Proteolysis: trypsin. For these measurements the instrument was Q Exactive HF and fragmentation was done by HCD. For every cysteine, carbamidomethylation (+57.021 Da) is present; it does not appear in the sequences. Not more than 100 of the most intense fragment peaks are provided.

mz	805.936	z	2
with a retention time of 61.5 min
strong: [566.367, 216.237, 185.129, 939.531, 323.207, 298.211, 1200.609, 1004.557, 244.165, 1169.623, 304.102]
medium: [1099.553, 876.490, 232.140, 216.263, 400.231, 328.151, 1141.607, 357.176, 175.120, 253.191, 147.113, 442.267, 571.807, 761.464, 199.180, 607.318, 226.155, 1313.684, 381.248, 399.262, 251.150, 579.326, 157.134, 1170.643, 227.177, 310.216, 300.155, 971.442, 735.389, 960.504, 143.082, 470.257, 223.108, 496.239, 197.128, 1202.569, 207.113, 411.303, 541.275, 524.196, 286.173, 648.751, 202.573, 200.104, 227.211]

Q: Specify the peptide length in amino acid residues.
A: It contains 15 residues.

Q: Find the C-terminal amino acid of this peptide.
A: R (arginine).

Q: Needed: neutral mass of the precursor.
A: From (m/z − 1.00728) × 2 we get 1609.857 Da.

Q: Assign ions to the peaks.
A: b2 (143.082) | y1 (175.120) | y2 (232.140) | b4 (357.176) | a5 (442.267) | b5 (470.257) | a6 (579.326) | b6 (607.318) | b7 (735.389) | y7 (761.464) | y8 (876.490) | y9 (1004.557) | y10 (1141.607)

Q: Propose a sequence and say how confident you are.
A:
* AAVDLHQDAFVVIGR (confident)

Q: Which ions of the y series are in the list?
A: y1, y2, y7, y8, y9 and y10.